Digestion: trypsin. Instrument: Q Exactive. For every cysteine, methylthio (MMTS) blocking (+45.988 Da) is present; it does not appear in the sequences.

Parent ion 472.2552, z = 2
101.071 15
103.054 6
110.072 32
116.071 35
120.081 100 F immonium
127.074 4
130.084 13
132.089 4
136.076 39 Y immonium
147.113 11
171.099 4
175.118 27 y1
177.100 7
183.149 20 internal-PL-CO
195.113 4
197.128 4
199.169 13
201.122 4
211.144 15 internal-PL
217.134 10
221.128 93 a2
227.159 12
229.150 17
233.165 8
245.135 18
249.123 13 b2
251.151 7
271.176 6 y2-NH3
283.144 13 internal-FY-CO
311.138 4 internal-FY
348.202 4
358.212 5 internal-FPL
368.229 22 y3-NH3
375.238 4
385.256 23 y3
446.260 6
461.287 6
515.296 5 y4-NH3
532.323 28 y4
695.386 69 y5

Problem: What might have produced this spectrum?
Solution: TFYFPLR
Certainty: highly likely, 90%
Could also be: -

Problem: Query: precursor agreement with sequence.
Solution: Error -0.5 ppm vs. calculated m/z 472.2554.